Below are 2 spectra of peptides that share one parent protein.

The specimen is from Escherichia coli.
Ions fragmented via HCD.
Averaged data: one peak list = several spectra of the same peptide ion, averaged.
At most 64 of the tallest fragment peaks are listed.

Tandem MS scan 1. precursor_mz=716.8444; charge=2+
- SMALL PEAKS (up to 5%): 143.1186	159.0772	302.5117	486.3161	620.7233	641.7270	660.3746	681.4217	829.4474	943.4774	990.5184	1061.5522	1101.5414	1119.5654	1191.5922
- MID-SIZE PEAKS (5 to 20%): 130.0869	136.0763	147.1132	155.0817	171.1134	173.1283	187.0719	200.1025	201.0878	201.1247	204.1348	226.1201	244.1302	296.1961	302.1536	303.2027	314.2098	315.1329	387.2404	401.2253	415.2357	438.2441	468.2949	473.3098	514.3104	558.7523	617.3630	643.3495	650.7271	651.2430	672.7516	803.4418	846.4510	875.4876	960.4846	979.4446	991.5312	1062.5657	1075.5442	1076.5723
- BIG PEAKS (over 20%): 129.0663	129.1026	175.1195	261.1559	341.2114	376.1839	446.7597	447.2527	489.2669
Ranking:
1. GAADGT(+43.01)NWKIDNK, probability 99%
Labelled peaks: 147.11 y_1, 261.16 y_2, 376.18 y_3, 489.27 y_4, 617.36 y_5, 803.44 y_6, 129.07 b_2, 200.10 b_3, 315.13 b_4, 129.10 y_1-H2O, 130.09 y_1-NH3, 244.13 y_2-NH3, 1101.54 y_9-NH3

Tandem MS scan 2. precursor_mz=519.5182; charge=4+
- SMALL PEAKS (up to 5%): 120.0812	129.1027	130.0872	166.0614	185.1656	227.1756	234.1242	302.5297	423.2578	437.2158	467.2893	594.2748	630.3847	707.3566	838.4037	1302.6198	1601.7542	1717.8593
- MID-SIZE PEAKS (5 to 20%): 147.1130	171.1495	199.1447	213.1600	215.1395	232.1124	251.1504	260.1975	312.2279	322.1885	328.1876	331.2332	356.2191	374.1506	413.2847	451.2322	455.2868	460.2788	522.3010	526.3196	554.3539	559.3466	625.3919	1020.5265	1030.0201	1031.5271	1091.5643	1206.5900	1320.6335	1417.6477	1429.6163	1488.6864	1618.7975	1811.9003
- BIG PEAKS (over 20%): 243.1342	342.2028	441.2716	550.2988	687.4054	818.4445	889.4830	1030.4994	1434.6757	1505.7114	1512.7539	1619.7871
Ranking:
1. IEVVIANNDAM(+15.99)AMGAVEALK, probability 99%
Labelled peaks: 147.11 y_1, 260.20 y_2, 331.23 y_3, 460.28 y_4, 559.35 y_5, 630.38 y_6, 687.41 y_7, 818.44 y_8, 889.48 y_9, 243.13 b_2, 342.20 b_3, 441.27 b_4, 554.35 b_5, 625.39 b_6, 129.10 y_1-H2O, 130.09 y_1-NH3, 423.26 b_4-H2O, 215.14 a_2, 171.15 int. VV-CO, 185.17 int. VI-CO, 199.14 int. VV, 213.16 int. VI, 312.23 int. VVI, 328.19 int. EVV

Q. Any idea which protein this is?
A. D-galactose/methyl-galactoside binding periplasmic protein MglB (mglB, P0AEE5).

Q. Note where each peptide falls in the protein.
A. IEVVIANNDAMAMGAVEALK (227-246), GAADGTNWKIDNK (300-312).

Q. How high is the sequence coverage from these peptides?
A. They cover 10% of the protein, 33 of its 332 residues.